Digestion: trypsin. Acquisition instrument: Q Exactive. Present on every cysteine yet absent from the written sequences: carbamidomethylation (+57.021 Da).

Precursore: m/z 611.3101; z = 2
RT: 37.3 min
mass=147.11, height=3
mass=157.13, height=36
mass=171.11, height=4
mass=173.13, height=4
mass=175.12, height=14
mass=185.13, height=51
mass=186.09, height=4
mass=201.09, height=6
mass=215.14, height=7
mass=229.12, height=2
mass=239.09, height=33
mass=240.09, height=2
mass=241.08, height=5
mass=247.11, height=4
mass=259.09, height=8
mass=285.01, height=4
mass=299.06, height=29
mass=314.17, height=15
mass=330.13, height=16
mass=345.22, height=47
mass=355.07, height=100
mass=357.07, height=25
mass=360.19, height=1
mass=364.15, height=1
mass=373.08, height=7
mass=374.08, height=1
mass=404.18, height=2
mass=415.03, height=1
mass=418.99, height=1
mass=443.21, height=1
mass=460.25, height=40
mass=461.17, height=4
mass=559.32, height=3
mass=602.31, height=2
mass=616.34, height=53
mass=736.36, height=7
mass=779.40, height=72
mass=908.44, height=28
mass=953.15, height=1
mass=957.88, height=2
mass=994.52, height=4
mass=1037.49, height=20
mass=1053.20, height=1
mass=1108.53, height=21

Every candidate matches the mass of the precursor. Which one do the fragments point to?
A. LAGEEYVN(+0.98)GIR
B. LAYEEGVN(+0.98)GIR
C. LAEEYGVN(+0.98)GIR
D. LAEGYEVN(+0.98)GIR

C, peptide LAEEYGVN(+0.98)GIR. Compare the matched b and y ions: 7 for A, 8 for B, 12 for C and 9 for D.

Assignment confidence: 99%
Peak labels: 157.13 [a2+]; 171.11 [internal-GI]; 175.12 [y1+]; 185.13 [b2+]; 201.09 [internal-AE]; 241.08 [internal-EE-H2O]; 259.09 [internal-EE]; 314.17 [b3+]; 330.13 [internal-AEE]; 345.22 [y3+]; 443.21 [b4+]; 460.25 [y4+]; 559.32 [y5+]; 602.31 [parent-H2O++]; 616.34 [y6+]; 779.40 [y7+]; 908.44 [y8+]; 1037.49 [y9+]; 1108.53 [y10+]